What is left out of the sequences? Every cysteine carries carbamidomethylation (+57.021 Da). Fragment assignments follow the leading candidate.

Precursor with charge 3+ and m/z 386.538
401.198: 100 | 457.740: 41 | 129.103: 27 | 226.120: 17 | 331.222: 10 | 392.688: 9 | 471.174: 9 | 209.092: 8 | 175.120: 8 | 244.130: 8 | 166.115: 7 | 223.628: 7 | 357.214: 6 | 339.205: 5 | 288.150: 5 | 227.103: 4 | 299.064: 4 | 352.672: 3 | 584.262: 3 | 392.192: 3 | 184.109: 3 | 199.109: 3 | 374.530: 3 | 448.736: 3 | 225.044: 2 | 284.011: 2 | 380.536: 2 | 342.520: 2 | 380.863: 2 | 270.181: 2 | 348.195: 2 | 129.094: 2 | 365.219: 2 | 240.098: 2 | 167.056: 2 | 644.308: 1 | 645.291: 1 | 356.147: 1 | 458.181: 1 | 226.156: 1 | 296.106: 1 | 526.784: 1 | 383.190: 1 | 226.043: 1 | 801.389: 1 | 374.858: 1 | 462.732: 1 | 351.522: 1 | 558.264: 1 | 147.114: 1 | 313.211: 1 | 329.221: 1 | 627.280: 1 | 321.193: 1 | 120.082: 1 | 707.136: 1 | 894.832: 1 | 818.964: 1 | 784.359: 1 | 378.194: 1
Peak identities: y2^2 (166.115); y1 (175.120); y3^2 (223.628); b2-H2O (226.120); b2-NH3 (227.103); b2 (244.130); y4^2 (288.150); y2-H2O (313.211); a3 (329.221); y2 (331.222); b3-H2O (339.205); y8^3 (348.195); y5^2 (352.672); internal-PEE (356.147); b3 (357.214); prec-H2O^3 (380.536); prec-NH3^3 (380.863); y6-H2O^2 (392.192); y6-NH3^2 (392.688); y6^2 (401.198); y7-H2O^2 (448.736); y7^2 (457.740); internal-PEED (471.174); y4-NH3 (558.264); internal-PEEDR (627.280); y6-NH3 (784.359); y6 (801.389)
Suggested sequence: DKIPEEDRR (high)
Chemical formula: C47H80N16O18 | Backbone bonds with an ion: 8 of 8 | Source protein: Heat shock 70 kDa protein 6 (HSPA6, P17066) | Protein's organism: Homo sapiens | Precursor neutral mass: 1156.592 Da | Stretches of unproven order: none

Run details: Organism: Homo sapiens. Proteins were subjected to digestion with trypsin. The spectra were recorded with HCD fragmentation.